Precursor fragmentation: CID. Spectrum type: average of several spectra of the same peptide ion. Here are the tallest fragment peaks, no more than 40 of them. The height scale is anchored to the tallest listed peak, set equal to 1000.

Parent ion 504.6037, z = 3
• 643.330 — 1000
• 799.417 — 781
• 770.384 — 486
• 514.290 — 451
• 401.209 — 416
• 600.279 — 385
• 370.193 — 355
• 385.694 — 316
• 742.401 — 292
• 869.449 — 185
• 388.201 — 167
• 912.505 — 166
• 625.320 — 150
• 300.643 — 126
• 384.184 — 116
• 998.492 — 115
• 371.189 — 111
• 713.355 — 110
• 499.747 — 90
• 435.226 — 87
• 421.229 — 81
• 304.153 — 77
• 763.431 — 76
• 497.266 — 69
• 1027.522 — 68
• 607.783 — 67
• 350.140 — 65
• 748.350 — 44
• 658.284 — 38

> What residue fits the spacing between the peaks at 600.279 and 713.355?
Measured gap 113.076 versus residue mass 113.084: a match to leucine or isoleucine (L/I).

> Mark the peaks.
300.64 = b5²⁺, 304.15 = y2, 350.14 = int. HPD, 370.19 = b3-H2O, 371.19 = b3-H2O M+1, 384.18 = y3-NH3, 385.69 = b7²⁺, 388.20 = b3, 401.21 = y3, 435.23 = b8²⁺, 497.27 = y4-NH3, 499.75 = b9²⁺, 514.29 = y4, 600.28 = b5, 625.32 = y5-H2O, 643.33 = y5, 713.36 = b6, 742.40 = y6, 770.38 = b7, 799.42 = y7, 869.45 = b8, 912.51 = y8, 998.49 = b9, 1027.52 = y9

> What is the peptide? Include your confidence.
HLHPDLGVELPER (prob. 0.99)

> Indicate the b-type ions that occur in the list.
b3, b5, b6, b7, b8 and b9.

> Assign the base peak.
m/z 643.330 is labelled y5, which refers to the last 5 residues (ELPER), charge 1+.